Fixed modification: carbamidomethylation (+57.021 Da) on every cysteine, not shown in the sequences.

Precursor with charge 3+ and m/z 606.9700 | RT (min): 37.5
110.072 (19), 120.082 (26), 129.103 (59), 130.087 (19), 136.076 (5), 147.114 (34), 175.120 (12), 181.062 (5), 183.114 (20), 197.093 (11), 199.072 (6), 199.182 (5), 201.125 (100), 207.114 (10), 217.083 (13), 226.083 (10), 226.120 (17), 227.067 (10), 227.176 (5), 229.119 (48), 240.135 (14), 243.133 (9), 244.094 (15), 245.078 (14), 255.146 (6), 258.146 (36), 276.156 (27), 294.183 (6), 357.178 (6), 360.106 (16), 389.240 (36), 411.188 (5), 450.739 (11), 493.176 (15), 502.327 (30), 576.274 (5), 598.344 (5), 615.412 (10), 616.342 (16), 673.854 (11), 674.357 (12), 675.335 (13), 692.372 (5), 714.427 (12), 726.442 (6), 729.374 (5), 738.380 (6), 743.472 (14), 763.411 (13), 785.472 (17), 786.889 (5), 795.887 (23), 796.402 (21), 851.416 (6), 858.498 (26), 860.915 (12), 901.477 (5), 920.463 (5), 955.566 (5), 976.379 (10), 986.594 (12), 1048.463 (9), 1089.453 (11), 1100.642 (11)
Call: VEN[+0.9840]EDMNKDQILLEK (75%); alternatively VENEDMNKDQILLEK as its M+1 isotope (15%)
The extra dalton could be deamidation or an isotope peak.
Source protein: Septin-2 (SEPTIN2, Q15019); Residues: 311-325; Protein's organism: Homo sapiens
Fragment assignments for the leading candidate:
110.072 19 ?
120.082 26 ?
129.103 59 y1-H2O
130.087 19 y1-NH3
136.076 5 ?
147.114 34 y1
175.120 12 ?
181.062 5 ?
183.114 20 ?
197.093 11 ?
199.072 6 ?
199.182 5 internal IL-CO
201.125 100 a2
207.114 10 ?
217.083 13 internal EN[+0.9840]-CO
226.083 10 ?
226.120 17 ?
227.067 10 internal EN[+0.9840]-H2O
227.176 5 internal IL
229.119 48 b2
240.135 14 ?
243.133 9 ?
244.094 15 internal DQ
245.078 14 internal EN[+0.9840]
255.146 6 ?
258.146 36 y2-H2O
276.156 27 y2
294.183 6 ?
357.178 6 internal DQI
360.106 16 internal N[+0.9840]ED
389.240 36 y3
411.188 5 ?
450.739 11 ?
493.176 15 ?
502.327 30 y4
576.274 5 ?
598.344 5 ?
615.412 10 y5
616.342 16 y10²⁺
673.854 11 y11²⁺
674.357 12 y11²⁺ M+1
675.335 13 ?
692.372 5 ?
714.427 12 ?
726.442 6 y6-NH3
729.374 5 y12-H2O²⁺
738.380 6 y12²⁺
743.472 14 y6
763.411 13 ?
785.472 17 ?
786.889 5 y13-H2O²⁺
795.887 23 y13²⁺
796.402 21 ?
851.416 6 y14-H2O²⁺
858.498 26 y7
860.915 12 ?
901.477 5 ?
920.463 5 ?
955.566 5 ?
976.379 10 ?
986.594 12 y8
1048.463 9 ?
1089.453 11 ?
1100.642 11 y9

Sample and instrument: The sample comes from Homo sapiens. Protease: trypsin. Fragmentation was carried out by HCD.